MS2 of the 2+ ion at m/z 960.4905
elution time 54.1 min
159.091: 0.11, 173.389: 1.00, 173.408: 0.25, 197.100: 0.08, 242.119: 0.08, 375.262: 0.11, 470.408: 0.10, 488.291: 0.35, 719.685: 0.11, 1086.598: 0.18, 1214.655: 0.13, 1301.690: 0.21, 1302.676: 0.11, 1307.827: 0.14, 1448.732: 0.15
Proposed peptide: GIWDFSQWDLLAPMIK
Assignment confidence: 90%
Mods: none
Molecular formula: C92H134N20O23S
Explained intensity: 31%
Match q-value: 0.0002
Protein match: 4-(Hydroxymethyl)benzenesulfonate dehydrogenase TsaD1 (tsaD1, A0A0D8FVS9)
Taxon: Ferrimicrobium acidiphilum
Observed mass: 1918.966 Da
Order not shown by the fragments: G1-F5, W8-A12, P13-K16
Fragment annotation:
159.09: Imm-W
488.29: y4
1086.60: y9
1214.66: y10
1301.69: y11

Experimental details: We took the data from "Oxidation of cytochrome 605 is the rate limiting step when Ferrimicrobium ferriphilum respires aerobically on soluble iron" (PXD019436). Derived from Ferrimicrobium acidiphilum DSM 19497. Sample conditions: run type: fraction series; strain: DSM 19497; material: cells; fraction: basic reverse phase fraction 07. The peptides result from digestion with trypsin. MS2 spectra: HCD, acquired on Orbitrap Fusion.